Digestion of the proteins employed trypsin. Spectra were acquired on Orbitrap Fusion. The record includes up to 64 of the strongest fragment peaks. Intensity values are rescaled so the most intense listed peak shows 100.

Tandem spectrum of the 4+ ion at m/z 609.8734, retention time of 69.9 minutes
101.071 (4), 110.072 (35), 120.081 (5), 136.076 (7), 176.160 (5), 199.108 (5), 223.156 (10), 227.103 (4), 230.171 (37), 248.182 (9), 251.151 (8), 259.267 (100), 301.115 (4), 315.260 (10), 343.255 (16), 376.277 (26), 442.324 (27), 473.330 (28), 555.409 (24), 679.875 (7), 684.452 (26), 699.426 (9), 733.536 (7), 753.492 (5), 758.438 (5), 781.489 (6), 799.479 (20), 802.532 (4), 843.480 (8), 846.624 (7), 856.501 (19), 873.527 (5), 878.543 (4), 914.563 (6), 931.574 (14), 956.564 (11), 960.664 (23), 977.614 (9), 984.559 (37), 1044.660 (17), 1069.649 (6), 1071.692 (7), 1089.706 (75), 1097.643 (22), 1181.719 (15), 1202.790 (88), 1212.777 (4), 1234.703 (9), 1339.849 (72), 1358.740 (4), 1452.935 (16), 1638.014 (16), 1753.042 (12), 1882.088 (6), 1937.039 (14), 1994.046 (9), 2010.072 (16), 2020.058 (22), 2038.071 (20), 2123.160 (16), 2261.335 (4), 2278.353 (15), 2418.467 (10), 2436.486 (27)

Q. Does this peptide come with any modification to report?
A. Yes; a TMT 6/10/11-plex tag on the N-terminus, deamidation on N5, a TMT 6/10/11-plex tag on K14 and a TMT 6/10/11-plex tag on K15.

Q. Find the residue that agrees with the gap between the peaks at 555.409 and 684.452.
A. Gap 129.043: glutamate (E), residue mass 129.043.

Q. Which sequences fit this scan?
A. (+229.16)-IVIEN(+0.98)GQLHIENLK(+229.16)K(+229.16)
Reliability: confident

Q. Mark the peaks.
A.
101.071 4 Imm-Q
110.072 35 Imm-H
120.081 5 unassigned
136.076 7 unassigned
176.160 5 unassigned
199.108 5 unassigned
223.156 10 internal LH-CO
227.103 4 unassigned
230.171 37 tag ion
248.182 9 unassigned
251.151 8 internal LH
259.267 100 unassigned
301.115 4 internal N(+0.98)GQ
315.260 10 a1
343.255 16 b1
376.277 26 y1
442.324 27 b2
473.330 28 unassigned
555.409 24 b3
679.875 7 unassigned
684.452 26 b4
699.426 9 unassigned
733.536 7 y2
753.492 5 unassigned
758.438 5 unassigned
781.489 6 unassigned
799.479 20 b5
802.532 4 unassigned
843.480 8 b13-H2O^2
846.624 7 y3
856.501 19 b6
873.527 5 unassigned
878.543 4 unassigned
914.563 6 unassigned
931.574 14 unassigned
956.564 11 a7
960.664 23 y4
977.614 9 unassigned
984.559 37 b7
1044.660 17 unassigned
1069.649 6 a8
1071.692 7 y5-H2O
1089.706 75 y5
1097.643 22 b8
1181.719 15 unassigned
1202.790 88 y6
1212.777 4 unassigned
1234.703 9 b9
1339.849 72 y7
1358.740 4 unassigned
1452.935 16 y8
1638.014 16 y10
1753.042 12 y11
1882.088 6 y12
1937.039 14 unassigned
1994.046 9 unassigned
2010.072 16 unassigned
2020.058 22 unassigned
2038.071 20 unassigned
2123.160 16 unassigned
2261.335 4 unassigned
2278.353 15 unassigned
2418.467 10 unassigned
2436.486 27 precursor

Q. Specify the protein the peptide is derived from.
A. UPF0702 transmembrane protein YdfR (ydfR, P96696), residues 122 to 136 (not unique: other genes encoding it, 1).

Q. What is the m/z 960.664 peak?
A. The signal at m/z 960.664 is annotated y4: the last 4 residues (NLKK), charge 1+.

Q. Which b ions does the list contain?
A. b1, b2, b3, b4, b5, b6, b7, b8 and b9.